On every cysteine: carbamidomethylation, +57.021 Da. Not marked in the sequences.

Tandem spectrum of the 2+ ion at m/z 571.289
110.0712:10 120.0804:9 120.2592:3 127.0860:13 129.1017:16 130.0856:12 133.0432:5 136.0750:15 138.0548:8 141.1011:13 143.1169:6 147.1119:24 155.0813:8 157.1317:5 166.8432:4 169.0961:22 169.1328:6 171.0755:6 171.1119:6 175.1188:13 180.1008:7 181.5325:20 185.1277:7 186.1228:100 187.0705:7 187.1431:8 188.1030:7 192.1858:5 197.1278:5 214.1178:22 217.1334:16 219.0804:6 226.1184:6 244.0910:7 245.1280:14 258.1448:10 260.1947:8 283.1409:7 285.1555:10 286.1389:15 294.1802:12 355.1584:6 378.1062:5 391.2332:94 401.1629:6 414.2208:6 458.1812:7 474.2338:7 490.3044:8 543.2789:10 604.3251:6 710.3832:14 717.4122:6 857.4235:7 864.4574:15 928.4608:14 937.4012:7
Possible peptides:
1. NVAM[Oxidation]GYVPFK 99%
Modified residues: oxidation on M4; Elemental formula: C53H80N12O14S; Backbone bonds with an ion: 7 of 9; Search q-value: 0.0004; Organism: Mus musculus
Fragment ions:
- imm(F), 120.0804
- y_1-H2O, 129.1017
- y_1-NH3, 130.0856
- imm(Y), 136.0750
- internal VA-CO, 143.1169
- y_1, 147.1119
- internal VP-CO, 169.1328
- internal VA, 171.1119
- a_2, 186.1228
- internal VP, 197.1278
- b_2, 214.1178
- internal PF-CO, 217.1334
- internal AM[Oxidation], 219.0804
- internal PF, 245.1280
- b_3, 285.1555
- y_2, 294.1802
- y_3, 391.2332
- y_4, 490.3044
- y_6, 710.3832
- y_7, 857.4235
- y_8-CH4SO, 864.4574
- y_8, 928.4608

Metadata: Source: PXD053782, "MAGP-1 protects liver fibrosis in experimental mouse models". The biological source of the sample is Mus musculus. The sample: material: liver extracellular matrix scaffold; genotype: wild type (Mfap2+/+ littermate); treatment: carbon tetrachloride (CCl4) injection; time: 8 weeks of CCl4; extract: decellularized insoluble matrix, in-solution digest. Peptides were generated by digestion with trypsin. Run on LTQ Orbitrap Elite, fragmented with HCD.